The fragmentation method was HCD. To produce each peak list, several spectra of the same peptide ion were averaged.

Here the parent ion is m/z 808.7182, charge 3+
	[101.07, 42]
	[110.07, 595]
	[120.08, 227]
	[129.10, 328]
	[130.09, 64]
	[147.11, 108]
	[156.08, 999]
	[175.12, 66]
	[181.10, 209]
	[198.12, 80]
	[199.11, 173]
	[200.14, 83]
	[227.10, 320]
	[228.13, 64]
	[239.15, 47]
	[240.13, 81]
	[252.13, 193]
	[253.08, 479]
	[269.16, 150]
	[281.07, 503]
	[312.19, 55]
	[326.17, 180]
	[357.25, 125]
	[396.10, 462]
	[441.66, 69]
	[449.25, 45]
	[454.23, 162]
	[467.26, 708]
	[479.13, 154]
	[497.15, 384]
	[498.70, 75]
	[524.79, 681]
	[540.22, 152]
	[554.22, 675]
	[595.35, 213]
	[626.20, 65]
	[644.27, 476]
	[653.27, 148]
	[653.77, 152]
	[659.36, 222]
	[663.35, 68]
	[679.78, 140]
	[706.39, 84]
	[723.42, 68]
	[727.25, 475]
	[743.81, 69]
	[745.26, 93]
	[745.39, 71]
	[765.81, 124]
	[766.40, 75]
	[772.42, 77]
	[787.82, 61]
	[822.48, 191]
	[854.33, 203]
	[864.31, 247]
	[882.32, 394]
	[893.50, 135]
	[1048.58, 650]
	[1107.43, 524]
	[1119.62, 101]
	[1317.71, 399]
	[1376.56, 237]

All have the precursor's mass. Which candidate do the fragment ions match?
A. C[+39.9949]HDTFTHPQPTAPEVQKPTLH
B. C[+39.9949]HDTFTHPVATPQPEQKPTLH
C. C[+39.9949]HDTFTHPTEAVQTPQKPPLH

Which one? A, C[+39.9949]HDTFTHPQPTAPEVQKPTLH. b and y ions matched: 21 for A, 11 for B and 9 for C.

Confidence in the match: almost certain, 99%
Explained peaks: 101.07 = immonium Q | 110.07 = immonium H | 120.08 = immonium F | 156.08 = y1 | 181.10 = int. PT-H2O | 199.11 = int. PT | 200.14 = int. VQ-CO | 227.10 = int. PE | 228.13 = int. VQ | 253.08 = a2 | 269.16 = y2 | 281.07 = b2 | 312.19 = int. PTL | 326.17 = int. PEV | 396.10 = b3 | 441.66 = b7 2+ | 449.25 = y4-H2O | 454.23 = int. PEVQ | 467.26 = y4 | 479.13 = b4-H2O | 497.15 = b4 | 524.79 = y9 2+ | 554.22 = b9 2+ | 595.35 = y5 | 626.20 = b5-H2O | 644.27 = b11-H2O 2+ | 653.27 = b11 2+ | 653.77 = b11 2+ isotope | 659.36 = y12 2+ | 679.78 = b12-H2O 2+ | 706.39 = y6-NH3 | 723.42 = y6 | 727.25 = b6-H2O | 745.26 = b6 | 822.48 = y7 | 854.33 = a7 | 864.31 = b7-H2O | 882.32 = b7 | 1048.58 = y9 | 1107.43 = b9 | 1119.62 = y10 | 1317.71 = y12 | 1376.56 = b12